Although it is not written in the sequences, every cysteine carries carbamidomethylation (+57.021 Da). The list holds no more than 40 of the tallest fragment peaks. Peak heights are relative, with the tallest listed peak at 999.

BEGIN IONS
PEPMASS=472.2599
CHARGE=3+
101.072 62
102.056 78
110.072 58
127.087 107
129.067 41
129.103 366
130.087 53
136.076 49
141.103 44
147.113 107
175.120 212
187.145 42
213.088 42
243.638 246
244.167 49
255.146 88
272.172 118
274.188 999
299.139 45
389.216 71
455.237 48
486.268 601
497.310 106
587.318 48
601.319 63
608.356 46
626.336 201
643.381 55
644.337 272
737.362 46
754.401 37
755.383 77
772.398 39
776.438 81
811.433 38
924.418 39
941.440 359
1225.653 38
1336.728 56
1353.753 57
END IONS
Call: KTLK[Carbamyl]EQGTPDVR, probability 0.60; else K[Carbamyl]TLKEQGTPDVR, probability 0.20
Peak assignments (first sequence): 101.072 -> imm(Q), 102.056 -> imm(E), 175.120 -> y1+, 213.088 -> int(PD), 243.638 -> y4++, 274.188 -> y2+, 389.216 -> y3+, 486.268 -> y4+, 497.310 -> b4-NH3+, 587.318 -> y5+, 643.381 -> b5+, 644.337 -> y6+, 772.398 -> y7+, 811.433 -> b7-NH3+

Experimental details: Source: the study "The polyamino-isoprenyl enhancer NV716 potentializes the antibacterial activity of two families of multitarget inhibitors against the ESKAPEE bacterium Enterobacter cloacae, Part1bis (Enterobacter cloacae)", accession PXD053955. The sample was prepared from Enterobacter cloacae. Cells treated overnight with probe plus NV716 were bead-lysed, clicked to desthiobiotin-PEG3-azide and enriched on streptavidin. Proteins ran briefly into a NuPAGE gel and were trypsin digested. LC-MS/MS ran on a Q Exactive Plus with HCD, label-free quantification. The sample: strain: ATCC 23355; material: cell lysate; extract: streptavidin enrichment of click-labelled proteins. Enzyme used for proteolysis: trypsin. The instrument used was Q Exactive Plus. The software merged each recognised isotope cluster into one peak at charge 1.